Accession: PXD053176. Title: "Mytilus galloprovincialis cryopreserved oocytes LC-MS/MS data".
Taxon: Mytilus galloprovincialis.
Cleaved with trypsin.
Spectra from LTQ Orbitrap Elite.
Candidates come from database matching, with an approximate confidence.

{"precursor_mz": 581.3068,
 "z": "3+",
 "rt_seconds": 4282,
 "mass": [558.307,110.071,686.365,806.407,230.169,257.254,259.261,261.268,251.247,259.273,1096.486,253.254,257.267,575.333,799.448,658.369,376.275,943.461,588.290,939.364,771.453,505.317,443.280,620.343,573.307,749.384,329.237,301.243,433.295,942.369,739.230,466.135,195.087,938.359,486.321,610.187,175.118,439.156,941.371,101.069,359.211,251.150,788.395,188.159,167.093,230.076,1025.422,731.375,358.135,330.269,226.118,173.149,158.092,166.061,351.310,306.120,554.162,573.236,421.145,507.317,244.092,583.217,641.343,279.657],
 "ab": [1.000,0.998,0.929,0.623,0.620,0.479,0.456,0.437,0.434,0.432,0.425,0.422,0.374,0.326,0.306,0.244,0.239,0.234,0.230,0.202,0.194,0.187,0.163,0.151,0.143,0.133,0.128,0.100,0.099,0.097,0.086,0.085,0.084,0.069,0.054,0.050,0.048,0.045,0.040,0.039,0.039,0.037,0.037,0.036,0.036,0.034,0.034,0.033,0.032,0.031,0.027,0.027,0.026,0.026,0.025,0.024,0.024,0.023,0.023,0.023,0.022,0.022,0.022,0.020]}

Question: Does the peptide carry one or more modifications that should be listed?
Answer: Yes. The peptide carries the following: a TMT 6/10/11-plex tag on the N-terminus and a TMT 6/10/11-plex tag on K11.

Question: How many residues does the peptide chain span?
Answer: The peptide is 11 residues long.

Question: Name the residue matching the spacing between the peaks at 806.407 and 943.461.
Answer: Subtraction gives 137.054, which matches the residue mass of histidine (H) (137.059).

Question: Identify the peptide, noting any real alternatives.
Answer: [+229.1629]-VNDQLHGEDEK[+229.1629] (confidence 0.99)

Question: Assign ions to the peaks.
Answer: 101.069: imm(Q), 110.071: imm(H), 167.093: int. HG-CO, 195.087: int. HG, 230.076: int. ND, 230.169: whole tag, 244.092: int. DQ, 251.150: int. LH, 301.243: a(1), 329.237: b(1), 358.135: int. NDQ, 376.275: y(1), 439.156: int. HGED, 443.280: b(2), 505.317: y(2), 558.307: b(3), 620.343: y(3), 658.369: a(4), 686.365: b(4), 731.375: y(4)-H2O, 749.384: y(4), 771.453: a(5), 788.395: y(5)-H2O, 799.448: b(5), 806.407: y(5), 943.461: y(6)

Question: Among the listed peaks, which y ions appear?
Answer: y1, y2, y3, y4, y5 and y6.

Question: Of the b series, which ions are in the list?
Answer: b1, b2, b3, b4 and b5.

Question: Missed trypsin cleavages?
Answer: There are none.

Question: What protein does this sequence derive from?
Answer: Innexin (inx, A0A8B6GUK6), residues 333 to 343.